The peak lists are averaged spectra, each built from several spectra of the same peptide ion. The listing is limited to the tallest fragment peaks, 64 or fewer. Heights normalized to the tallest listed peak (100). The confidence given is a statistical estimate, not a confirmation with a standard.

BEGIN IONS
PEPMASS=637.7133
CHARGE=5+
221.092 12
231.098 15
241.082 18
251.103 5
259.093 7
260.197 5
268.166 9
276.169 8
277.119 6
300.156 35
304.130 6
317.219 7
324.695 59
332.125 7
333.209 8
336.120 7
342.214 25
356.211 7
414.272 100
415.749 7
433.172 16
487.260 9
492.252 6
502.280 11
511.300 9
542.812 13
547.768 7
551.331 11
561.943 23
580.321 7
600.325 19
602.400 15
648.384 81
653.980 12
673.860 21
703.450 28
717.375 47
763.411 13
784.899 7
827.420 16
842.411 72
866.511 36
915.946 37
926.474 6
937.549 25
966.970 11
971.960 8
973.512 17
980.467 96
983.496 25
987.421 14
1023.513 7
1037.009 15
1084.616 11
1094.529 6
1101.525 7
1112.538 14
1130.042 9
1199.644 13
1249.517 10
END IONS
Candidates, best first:
1. RKPESIFDYRFEDFEIEGYDPHPGIK (near certain, 99%)
Elemental formula: C147H210N36O44
Matched intensity: 67%
Backbone bonds with an ion: 16 of 25
Source protein: Thymidylate synthase (thyA, P0A884)
Protein positions: 234-259
Organism: Escherichia coli
Marked peaks: y4 = 414.272 | b15²⁺ = 980.467 | y6 = 648.384 | b13²⁺ = 842.411 | y6²⁺ = 324.695 | b14²⁺ = 915.946 | internal IEG = 300.156 | y9 = 983.496 | b13³⁺ = 561.943 | b8 = 973.512 | internal GYDP = 433.172 | b16²⁺ = 1037.009 | y10 = 1112.538 | y7 = 763.411 | internal GY = 221.092 | b15³⁺ = 653.980 | y5 = 551.331 | internal PHPGI = 502.280 | b8²⁺ = 487.260 | b18²⁺ = 1130.042 | internal PGI = 268.166 | b4 = 511.300 | y5²⁺ = 276.169 | b15-NH3²⁺ = 971.960 | internal GYD = 336.120 | b17²⁺ = 1101.525 | y3 = 317.219 | b12²⁺ = 784.899 | y10-H2O²⁺ = 547.768 | b5-H2O = 580.321 | b6²⁺ = 356.211 | y9²⁺ = 492.252 | y10-H2O = 1094.529 | internal FE = 277.119 | y8 = 926.474 | y2 = 260.197

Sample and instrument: Organism of origin: Escherichia coli. Fragmentation mode: HCD.